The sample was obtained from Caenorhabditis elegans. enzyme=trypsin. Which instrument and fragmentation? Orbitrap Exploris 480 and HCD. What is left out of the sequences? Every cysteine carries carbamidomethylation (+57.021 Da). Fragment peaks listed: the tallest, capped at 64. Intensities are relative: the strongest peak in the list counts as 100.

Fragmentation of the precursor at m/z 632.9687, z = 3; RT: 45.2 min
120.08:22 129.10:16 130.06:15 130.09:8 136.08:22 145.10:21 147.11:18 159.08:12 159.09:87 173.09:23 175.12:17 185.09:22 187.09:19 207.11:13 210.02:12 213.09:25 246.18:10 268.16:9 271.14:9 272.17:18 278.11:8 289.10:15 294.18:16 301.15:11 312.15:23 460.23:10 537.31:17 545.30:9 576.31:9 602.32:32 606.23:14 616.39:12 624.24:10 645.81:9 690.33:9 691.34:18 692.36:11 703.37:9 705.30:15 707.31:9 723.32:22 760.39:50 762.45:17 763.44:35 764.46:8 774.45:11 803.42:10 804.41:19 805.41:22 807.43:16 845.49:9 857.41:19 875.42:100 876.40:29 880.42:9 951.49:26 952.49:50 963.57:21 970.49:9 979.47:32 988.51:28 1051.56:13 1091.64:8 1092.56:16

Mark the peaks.
136.08 -> immonium Y; 159.09 -> immonium W; 175.12 -> y1; 289.10 -> b2; 301.15 -> int(QAT); 545.30 -> y4; 602.32 -> y5; 606.23 -> b5-H2O; 624.24 -> b5; 703.37 -> y6; 705.30 -> b6-H2O; 723.32 -> b6; 760.39 -> y7; 857.41 -> y8-H2O; 875.42 -> y8; 970.49 -> y9-H2O; 988.51 -> y9

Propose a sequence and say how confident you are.
CQATYVWIDGTGEQLR - 0.99

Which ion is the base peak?
You are looking at y8 at m/z 875.42, which corresponds to the last 8 residues (DGTGEQLR), charge 1+.

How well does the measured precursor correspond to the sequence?
The mass error is +0.4 ppm, as the calculated m/z is 632.9685.